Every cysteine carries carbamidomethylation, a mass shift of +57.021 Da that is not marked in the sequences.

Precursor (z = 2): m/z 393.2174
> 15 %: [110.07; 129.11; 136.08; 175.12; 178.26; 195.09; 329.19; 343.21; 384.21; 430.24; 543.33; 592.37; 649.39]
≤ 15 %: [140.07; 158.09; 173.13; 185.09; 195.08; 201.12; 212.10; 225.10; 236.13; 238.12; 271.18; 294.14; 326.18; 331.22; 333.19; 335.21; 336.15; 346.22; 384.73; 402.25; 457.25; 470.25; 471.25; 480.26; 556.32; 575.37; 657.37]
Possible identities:
1. QNLSPAR - confident
Mods: none; Precursor error: +1.4 ppm; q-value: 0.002; Protein match: Transketolase (tkt, Q2K4I5); Residues: 508-514; Precursor neutral mass: 784.420 Da
Peak labels: 158.09 y1-NH3, 175.12 y1, 225.10 b2-H2O, 326.18 y3-NH3, 343.21 y3, 384.21 precursor-H2O 2+, 430.24 y4, 543.33 y5, 657.37 y6

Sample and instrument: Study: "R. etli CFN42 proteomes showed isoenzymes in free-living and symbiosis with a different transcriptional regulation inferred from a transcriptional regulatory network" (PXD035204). This one is from Rhizobium etli CFN 42. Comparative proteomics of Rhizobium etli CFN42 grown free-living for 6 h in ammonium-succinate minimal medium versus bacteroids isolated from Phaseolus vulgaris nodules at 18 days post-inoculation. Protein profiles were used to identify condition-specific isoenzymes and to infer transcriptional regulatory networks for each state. Sample details: strain: CFN42; material: free-living cells; setting: free-living culture; time: 6 h growth; medium: minimal medium with ammonium chloride and succinate. The digestion used trypsin. Which instrument and fragmentation? LTQ and HCD.